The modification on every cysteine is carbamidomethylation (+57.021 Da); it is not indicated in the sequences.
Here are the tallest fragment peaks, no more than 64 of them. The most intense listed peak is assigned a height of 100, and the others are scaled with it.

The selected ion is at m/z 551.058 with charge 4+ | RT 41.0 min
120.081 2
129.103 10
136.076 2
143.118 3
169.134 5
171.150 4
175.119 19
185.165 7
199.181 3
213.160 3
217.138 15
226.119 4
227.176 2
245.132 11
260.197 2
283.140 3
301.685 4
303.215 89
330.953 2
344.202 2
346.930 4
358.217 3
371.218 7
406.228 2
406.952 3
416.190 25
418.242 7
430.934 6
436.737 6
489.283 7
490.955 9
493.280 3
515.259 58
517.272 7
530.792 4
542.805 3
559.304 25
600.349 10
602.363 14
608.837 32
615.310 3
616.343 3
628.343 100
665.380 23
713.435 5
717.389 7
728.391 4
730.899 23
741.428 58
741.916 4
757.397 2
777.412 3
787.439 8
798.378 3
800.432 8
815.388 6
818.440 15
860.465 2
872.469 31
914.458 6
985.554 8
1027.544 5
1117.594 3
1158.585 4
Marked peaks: 175.119 y1 +R; 303.215 y2 +K; 418.242 y3 +D; 489.283 y4 +A; 602.363 y5 +L; 301.685 y5 2+; 717.389 y6 +D; 818.440 y7 +T; 530.792 y9 2+ +NK; 1117.594 y10 +G; 559.304 y10 2+; 608.837 y11 2+ +V; 406.228 y11 3+; 665.380 y12 2+ +L; 730.899 y13 2+ +M; 787.439 y14 2+ +I; 416.190 b4; 515.259 b5 +V; 628.343 b6 +I; 741.428 b7 +I; 371.218 b7 2+; 872.469 b8 +M; 436.737 b8 2+; 985.554 b9 +L; 493.280 b9 2+; 800.432 b15 2+; 600.349 a6; 713.435 a7; 185.165 int. VI-CO; 199.181 int. II-CO; 213.160 int. VI; 217.138 int. IM-CO; 227.176 int. II; 245.132 int. IM; 344.202 int. MLV; 358.217 int. IIM
Rank 1: RGSDVIIMLVGNKTDLADKR
Confidence: 0.99
Chemical formula: C93H165N29O30S
Calculated monoisotopic mass: 2200.1998 Da
Share of listed intensity explained: 85%
Cleavages seen: 15 of 19
Measured neutral mass: 2200.203 Da
Order taken from the database: R1-D4, N12-K13

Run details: The biological source of the sample is Homo sapiens. Precursor fragmentation: HCD.